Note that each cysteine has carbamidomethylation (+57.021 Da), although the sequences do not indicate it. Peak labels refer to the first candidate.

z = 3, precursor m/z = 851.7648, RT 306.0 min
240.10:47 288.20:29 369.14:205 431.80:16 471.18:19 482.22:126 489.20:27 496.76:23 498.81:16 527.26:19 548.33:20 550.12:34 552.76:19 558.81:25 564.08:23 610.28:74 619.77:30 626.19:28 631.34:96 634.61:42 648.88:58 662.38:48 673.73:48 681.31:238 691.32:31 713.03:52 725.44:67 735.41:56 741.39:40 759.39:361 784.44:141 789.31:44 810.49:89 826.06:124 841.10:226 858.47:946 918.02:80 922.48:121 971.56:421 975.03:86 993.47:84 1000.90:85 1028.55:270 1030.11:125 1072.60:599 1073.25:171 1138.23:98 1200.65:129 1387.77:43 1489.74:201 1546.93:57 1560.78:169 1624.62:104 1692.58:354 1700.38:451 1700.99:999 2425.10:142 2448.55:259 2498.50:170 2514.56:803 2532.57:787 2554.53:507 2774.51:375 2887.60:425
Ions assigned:
y2: 288.20
y5: 631.34
y6: 759.39
y7: 858.47
y8: 971.56
y9: 1072.60
y10: 1200.65
y13: 1489.74
y14: 1560.78
b2: 240.10
b3: 369.14
b4: 482.22
b5: 610.28
b6: 681.31
b8: 922.48
y6-18: 741.39
Sequence: (-17.03)-QQELQAQLAASDSQTIVQDVELR (0.99)
Modified residues: cyclisation to pyroglutamate on the N-terminus; Formula: C107H177N31O41; Monoisotopic mass: 2552.2718 Da; Error: +0.3 ppm; Bonds covered: 15 of 22; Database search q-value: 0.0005; Protein: Structural maintenance of chromosomes protein (LOC112276798, A0A2K1IGN8); Order taken from the database: Q1-Q2, Q7-L8, S11-S13, D19-E21, L22-R23

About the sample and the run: Organism of origin: Physcomitrium patens. Proteins were subjected to digestion with trypsin. The mass spectrometer was LTQ Orbitrap Velos.